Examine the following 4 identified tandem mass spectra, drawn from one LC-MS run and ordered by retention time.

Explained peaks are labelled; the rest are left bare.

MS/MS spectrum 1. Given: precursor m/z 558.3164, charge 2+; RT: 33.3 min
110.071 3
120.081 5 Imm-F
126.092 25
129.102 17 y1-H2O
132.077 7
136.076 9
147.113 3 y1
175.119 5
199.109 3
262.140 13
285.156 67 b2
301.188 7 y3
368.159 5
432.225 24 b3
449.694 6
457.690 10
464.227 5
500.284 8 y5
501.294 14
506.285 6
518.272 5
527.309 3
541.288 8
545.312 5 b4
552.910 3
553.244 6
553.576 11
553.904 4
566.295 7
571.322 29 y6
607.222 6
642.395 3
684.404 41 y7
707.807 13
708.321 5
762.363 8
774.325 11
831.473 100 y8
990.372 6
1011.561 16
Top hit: (ac)-NKFIAAQGPK (confidence 0.95)
Neutral mass: 1114.618 Da

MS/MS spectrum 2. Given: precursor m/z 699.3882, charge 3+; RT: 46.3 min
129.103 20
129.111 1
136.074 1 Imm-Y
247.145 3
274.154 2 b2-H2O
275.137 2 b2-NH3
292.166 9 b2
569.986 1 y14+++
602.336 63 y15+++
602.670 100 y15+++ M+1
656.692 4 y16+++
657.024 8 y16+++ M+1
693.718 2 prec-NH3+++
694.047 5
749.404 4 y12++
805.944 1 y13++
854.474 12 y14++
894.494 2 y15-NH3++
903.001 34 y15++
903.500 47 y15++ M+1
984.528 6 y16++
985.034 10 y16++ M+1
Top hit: KYPPLPVDKLEEEINRR (confidence 0.90)
From protein: Receptor-type tyrosine-protein phosphatase alpha (PTPRA, P18433) | Protein positions: 217-233 | Protein's organism: Homo sapiens | Neutral mass: 2095.143 Da

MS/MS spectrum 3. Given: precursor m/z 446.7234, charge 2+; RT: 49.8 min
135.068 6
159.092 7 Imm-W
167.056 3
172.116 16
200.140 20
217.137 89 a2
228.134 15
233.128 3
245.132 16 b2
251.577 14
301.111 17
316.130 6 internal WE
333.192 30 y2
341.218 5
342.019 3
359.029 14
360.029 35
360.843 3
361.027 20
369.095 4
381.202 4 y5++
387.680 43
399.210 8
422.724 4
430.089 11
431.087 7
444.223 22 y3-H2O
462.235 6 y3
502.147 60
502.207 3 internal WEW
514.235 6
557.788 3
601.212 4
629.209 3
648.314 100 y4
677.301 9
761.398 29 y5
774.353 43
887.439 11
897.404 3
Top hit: MIWEWK (confidence 0.90)
Neutral mass: 891.432 Da

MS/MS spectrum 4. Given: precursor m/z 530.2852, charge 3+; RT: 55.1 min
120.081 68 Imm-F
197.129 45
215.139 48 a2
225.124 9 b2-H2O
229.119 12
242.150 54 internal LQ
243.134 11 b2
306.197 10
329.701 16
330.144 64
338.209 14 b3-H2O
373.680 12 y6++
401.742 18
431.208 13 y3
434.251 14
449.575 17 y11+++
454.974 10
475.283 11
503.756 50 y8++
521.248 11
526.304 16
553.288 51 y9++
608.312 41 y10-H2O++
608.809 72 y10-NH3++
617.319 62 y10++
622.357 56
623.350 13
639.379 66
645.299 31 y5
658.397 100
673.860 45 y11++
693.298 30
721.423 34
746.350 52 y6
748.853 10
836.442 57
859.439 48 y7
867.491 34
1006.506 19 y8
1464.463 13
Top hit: EILQVFLTDVHM(ox)K (confidence 0.99)
From protein: Asparagine synthetase domain-containing protein 1 (ASNSD1, Q9NWL6) | Protein positions: 268-280 | Protein's organism: Homo sapiens | Neutral mass: 1587.834 Da

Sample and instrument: This sample is of Homo sapiens origin. Proteins were proteolysed with trypsin. Spectra were acquired by HCD fragmentation.